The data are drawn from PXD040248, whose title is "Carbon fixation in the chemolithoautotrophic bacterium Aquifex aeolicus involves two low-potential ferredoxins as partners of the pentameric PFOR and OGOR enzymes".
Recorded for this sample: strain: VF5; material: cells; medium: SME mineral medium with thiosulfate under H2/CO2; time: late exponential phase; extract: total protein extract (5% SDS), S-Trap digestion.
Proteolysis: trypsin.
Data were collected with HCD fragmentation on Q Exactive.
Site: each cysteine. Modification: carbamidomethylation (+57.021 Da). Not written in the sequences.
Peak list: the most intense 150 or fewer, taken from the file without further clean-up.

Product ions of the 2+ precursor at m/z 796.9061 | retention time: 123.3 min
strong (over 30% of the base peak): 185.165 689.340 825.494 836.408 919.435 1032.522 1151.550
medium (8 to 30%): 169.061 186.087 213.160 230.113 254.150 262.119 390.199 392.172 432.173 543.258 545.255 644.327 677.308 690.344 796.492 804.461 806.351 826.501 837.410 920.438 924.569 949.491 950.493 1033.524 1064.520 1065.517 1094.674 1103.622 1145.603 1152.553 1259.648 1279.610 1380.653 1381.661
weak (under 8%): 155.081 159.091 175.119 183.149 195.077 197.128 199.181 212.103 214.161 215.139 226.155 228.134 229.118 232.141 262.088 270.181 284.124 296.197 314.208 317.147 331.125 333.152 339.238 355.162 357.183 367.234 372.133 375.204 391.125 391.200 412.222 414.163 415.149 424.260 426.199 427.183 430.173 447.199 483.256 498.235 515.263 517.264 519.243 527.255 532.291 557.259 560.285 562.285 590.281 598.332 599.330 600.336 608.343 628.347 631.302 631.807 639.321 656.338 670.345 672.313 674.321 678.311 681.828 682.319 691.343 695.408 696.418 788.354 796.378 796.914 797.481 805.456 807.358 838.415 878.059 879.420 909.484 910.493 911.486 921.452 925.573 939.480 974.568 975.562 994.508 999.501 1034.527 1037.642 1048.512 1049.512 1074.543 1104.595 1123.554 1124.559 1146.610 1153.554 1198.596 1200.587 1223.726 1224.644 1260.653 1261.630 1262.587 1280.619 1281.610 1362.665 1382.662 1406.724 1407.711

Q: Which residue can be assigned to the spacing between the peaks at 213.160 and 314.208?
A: Measured gap 101.048 versus residue mass 101.048: a match to threonine (T).

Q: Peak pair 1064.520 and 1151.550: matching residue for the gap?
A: Subtraction gives 87.030, which matches the residue mass of serine (S) (87.032).

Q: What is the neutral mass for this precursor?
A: 1591.798 Da, i.e. (m/z − 1.00728) × 2.

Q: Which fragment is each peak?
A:
y1+	175.119
y2+	232.141
y3+	392.172
y6+	689.340
y7+	836.408
y8+	949.491
y9+	1064.520
y10+	1151.550
y11+	1279.610
y12+	1380.653
b2+	213.160
b3+	314.208
b6+	644.327
y6-NH3+	672.313
y11-NH3+	1262.587
y11-H2O++	631.302
y12-H2O++	681.828
y12-NH3++	682.319
b3-H2O+	296.197
b4-H2O+	424.260
a2+	185.165
precursor++	796.914
int. IT-H2O	197.128
int. TQ-H2O	212.103
int. IT	215.139
int. DI	229.118
int. TQ	230.113
int. TQS	317.147
int. QSD	331.125
int. TQSD	432.173
b2+ isotope	214.161
y11-H2O++ isotope	631.807
y6+ isotope	690.344
y6+ 2nd isotope	691.343
y7+ isotope	837.410
y7+ 2nd isotope	838.415
y8+ isotope	950.493
y9+ isotope	1065.517
y10+ isotope	1152.553
y10+ 2nd isotope	1153.554
y11+ isotope	1280.619
y12+ isotope	1381.661
y12+ 2nd isotope	1382.662

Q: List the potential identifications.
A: VITQSDIFPSICGR (confidence 99%)

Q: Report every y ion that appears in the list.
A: y1, y2, y3, y6, y7, y8, y9, y10, y11 and y12.